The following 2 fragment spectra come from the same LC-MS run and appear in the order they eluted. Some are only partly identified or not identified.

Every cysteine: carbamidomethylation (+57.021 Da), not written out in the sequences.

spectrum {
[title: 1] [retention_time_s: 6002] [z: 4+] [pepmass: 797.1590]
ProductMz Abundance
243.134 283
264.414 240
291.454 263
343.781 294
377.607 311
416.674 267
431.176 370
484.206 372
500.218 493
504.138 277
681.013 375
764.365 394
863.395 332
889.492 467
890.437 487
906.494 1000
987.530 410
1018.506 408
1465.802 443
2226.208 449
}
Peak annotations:
906.494	y7
2226.208	y19
1465.802	y12
431.176	b4
Best match: SIDDIPDGFTVFIGNEFLDALPIHQFHK
P(correct): 60%
Alternative assignments: anything else 40%

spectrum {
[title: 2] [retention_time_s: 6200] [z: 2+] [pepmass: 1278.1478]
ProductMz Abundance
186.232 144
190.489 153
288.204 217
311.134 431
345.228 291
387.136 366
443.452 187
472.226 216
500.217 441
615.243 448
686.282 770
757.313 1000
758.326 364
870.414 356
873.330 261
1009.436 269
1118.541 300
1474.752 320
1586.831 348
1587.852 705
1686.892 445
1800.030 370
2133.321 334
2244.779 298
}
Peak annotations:
757.313	b8
686.282	b7
615.243	b6
500.217	b5
387.136	b4
870.414	b9
1586.831	y14
1118.541	y10
345.228	y3
288.204	y2
472.226	a5
Best match: (-17.03)-QSGMIDAALVLNQLTCNGVLEGIR
P(correct): 90%
Mods: cyclisation to pyroglutamate on the N-terminus
Calculated mass: 2554.2883 Da

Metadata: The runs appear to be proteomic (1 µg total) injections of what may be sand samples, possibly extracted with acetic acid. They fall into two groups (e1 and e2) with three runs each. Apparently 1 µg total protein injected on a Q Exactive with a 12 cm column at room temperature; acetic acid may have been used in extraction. Proteins were subjected to digestion with trypsin. Fragmentation technique: HCD.